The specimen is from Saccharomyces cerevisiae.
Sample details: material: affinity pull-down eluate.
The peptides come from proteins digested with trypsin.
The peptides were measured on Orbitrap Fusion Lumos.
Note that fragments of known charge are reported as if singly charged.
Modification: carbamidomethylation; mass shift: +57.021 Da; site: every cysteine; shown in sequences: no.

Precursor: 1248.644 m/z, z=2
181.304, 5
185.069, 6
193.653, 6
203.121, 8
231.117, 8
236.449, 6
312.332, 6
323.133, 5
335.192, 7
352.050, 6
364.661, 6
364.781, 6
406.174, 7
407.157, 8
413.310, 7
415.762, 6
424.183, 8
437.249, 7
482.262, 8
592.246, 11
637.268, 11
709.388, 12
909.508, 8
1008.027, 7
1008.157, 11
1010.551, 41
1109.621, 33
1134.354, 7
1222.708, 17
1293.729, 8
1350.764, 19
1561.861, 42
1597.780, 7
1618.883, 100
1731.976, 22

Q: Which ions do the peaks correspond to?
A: 335.192 [y3 +STK]; 482.262 [y4 +F]; 709.388 [y6 +NL]; 909.508 [y8 +SL]; 1010.551 [y9 +T]; 1109.621 [y10 +V]; 1222.708 [y11 +I]; 1293.729 [y12 +A]; 1350.764 [y13 +G]; 1561.861 [y15 +PN]; 1618.883 [y16 +G]; 1731.976 [y17 +L]; 231.117 [b2 +VM]; 637.268 [b5 +ENY]; 203.121 [a2]; 406.174 [NYQ internal]; 407.157 [ENY internal]

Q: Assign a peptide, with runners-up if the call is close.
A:
1. VMENYQLGPNGAIVTSLNLFSTK: almost certain, 99%

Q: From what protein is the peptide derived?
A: GPN-loop GTPase 1 (NPA3, P47122), residues 63 to 85.

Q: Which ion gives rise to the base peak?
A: The identity of the m/z 1618.883 peak is y16: the last 16 residues (GPNGAIVTSLNLFSTK), charge 1+.